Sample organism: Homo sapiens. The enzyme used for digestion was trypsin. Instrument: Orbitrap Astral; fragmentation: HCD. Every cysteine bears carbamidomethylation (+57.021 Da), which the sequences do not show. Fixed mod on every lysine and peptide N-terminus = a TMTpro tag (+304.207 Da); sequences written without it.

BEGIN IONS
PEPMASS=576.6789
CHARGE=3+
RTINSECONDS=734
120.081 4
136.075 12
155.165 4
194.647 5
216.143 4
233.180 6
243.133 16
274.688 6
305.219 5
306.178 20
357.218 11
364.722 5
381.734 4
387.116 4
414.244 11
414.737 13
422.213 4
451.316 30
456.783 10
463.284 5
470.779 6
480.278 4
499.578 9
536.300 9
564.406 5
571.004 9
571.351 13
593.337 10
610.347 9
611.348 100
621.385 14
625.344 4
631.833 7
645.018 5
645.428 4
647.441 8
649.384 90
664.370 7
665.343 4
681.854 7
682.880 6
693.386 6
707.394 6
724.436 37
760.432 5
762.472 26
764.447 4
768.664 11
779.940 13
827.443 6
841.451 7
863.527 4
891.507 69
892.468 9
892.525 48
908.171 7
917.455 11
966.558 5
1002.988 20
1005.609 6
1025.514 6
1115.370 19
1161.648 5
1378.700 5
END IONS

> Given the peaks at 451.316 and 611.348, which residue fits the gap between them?
Observed difference: 160.032. Matching residue: cysteine (C) with carbamidomethylation. Residue mass: 160.031.

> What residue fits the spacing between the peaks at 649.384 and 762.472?
Measured gap 113.088 versus residue mass 113.084: a match to leucine or isoleucine (L/I).

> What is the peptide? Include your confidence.
SSGLLELICK, very strong, 99%

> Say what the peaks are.
451.316 (y1); 611.348 (y2); 306.178 (y2 2+); 724.436 (y3); 966.558 (y5); 536.300 (b3); 649.384 (b4); 762.472 (b5); 891.507 (b6); 593.337 (y2-H2O); 621.385 (a4); 571.004 (precursor-NH3 3+); 243.133 (internal-LE)